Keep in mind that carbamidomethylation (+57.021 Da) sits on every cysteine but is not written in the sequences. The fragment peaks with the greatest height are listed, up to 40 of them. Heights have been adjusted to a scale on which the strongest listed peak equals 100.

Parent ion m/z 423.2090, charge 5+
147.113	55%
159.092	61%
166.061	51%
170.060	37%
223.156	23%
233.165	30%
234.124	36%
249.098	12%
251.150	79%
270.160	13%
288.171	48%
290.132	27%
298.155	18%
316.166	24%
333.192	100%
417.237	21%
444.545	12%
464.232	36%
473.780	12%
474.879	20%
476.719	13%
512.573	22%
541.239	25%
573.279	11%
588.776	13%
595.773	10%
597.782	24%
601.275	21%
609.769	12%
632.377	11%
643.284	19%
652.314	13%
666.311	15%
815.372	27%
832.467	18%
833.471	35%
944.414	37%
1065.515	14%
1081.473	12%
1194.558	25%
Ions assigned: 147.11 = y1 | 333.19 = y2 | 464.23 = y3 | 251.15 = b2 | 1065.52 = b9 | 1194.56 = b10 | 597.78 = b10²⁺ | 666.31 = b11²⁺ | 444.55 = b11³⁺ | 512.57 = b13³⁺ | 316.17 = y2-NH3 | 588.78 = b10-H2O²⁺ | 223.16 = a2 | 159.09 = W immonium
Proposed sequence: IHSMRPEVDEHFGLMWK (0.99)
Theoretical neutral mass: 2111.0081 Da
Cleavages seen: 8 of 16
Taxon: Dicentrarchus labrax
Neutral mass: 2111.009 Da
Stretches of unproven order: I1-H2, S3-D9, F12-G13

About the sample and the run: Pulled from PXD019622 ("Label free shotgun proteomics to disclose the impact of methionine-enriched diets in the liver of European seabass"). Species: Dicentrarchus labrax. Conditions of this sample: material: liver; time: 85 days of feeding. The proteins underwent trypsin digestion. Data acquired on Q Exactive.